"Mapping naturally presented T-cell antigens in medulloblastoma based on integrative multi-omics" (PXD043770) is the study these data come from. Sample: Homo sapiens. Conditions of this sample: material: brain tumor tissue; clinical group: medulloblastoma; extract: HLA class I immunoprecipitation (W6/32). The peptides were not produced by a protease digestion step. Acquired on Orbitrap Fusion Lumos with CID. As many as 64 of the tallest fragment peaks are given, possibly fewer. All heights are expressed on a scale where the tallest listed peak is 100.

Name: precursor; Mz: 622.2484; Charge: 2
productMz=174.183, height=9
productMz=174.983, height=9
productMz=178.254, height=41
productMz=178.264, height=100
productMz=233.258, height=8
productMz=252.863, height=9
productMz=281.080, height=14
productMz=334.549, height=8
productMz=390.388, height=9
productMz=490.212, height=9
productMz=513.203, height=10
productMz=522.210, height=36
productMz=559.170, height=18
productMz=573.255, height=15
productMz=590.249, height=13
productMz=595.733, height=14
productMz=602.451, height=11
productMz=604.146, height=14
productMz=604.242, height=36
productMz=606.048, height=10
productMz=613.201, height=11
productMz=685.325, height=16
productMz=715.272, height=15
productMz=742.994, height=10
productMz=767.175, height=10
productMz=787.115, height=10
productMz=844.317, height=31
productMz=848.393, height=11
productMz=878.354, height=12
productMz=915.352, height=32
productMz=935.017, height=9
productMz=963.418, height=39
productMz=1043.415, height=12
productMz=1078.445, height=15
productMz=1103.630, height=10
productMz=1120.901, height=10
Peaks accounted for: b8 (963.418); y8++ (522.210); y7 (915.352); y6 (844.317); y4 (559.170); b6 (685.325); y5 (715.272); b9 (1078.445); y2 (281.080); p-CH4SO++ (590.249); y8 (1043.415); b7 (848.393); y8-H2O++ (513.203); y8-CH4SO++ (490.212)
ID: AEQAERYDDM(ox) 99%
Formula: C49H74N14O22S; Precursor error: -0.0 ppm; Share of listed intensity explained: 42%; Measured neutral mass: 1242.482 Da; Stretches of unproven order: A1-E2